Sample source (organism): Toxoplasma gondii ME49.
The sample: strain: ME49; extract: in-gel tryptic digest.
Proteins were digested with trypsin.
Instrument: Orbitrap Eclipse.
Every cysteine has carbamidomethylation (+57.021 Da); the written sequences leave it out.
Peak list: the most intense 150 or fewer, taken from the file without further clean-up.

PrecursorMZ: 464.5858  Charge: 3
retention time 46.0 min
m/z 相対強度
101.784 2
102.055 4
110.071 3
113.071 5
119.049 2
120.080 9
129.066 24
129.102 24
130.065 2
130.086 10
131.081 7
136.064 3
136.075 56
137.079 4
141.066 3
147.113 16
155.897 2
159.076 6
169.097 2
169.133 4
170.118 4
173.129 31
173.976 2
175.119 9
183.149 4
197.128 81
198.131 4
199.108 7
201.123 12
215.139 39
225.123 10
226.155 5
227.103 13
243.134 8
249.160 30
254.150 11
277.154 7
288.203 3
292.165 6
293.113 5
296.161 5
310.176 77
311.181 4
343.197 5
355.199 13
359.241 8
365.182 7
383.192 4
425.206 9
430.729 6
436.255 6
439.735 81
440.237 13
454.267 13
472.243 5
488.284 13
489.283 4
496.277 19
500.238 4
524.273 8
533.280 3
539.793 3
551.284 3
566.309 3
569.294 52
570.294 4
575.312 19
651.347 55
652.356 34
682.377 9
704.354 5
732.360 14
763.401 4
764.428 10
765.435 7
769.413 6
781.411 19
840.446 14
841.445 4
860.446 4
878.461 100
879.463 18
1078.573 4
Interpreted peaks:
- y_7, 878.46
- y_7 2+, 439.74
- y_2, 310.18
- Imm-Y, 136.08
- int(PEKVD), 569.29
- a_2, 215.14
- int(SL-CO), 173.13
- y_1-H2O, 129.10
- y_6, 781.41
- y_10 2+, 575.31
- y_8 2+, 496.28
- y_7 iso1, 879.46
- y_1, 147.11
- int(PEKVDY), 732.36
- y_7 2+ iso1, 440.24
- int(PEK), 355.20
- int(PEKV), 454.27
- int(PE), 227.10
- int(SL), 201.12
- y_1-NH3, 130.09
- b_2-H2O, 225.12
- y_3, 425.21
- y_4, 524.27
- b_2, 243.13
- int(PE-CO), 199.11
- int(AS-CO), 131.08
- int(AS), 159.08
- y_2-H2O, 292.17
- y_7-H2O 2+, 430.73
- b_3-H2O, 296.16
- int(EKVD), 472.24
- int(KVD), 343.20
- a_1, 102.06
- y_7-H2O, 860.45
- int(PEKVD) iso1, 570.29
- y_2 iso1, 311.18
- b_4-H2O, 383.19
- y_9, 1078.57
- Imm-Y iso1, 137.08
- y_6-H2O, 763.40
- int(AS-H2O), 141.07
- y_10-H2O 2+, 566.31
- b_10-NH3 2+, 533.28
- y_9 2+, 539.79
Likeliest peptide: EIASLPEKVDYK
Match confidence: confident, 99%
Modifications: none
Precursor error: +0.8 ppm
Matched intensity: 65%
Organism: Toxoplasma gondii
Order not shown by the fragments: E1-I2, E7-K8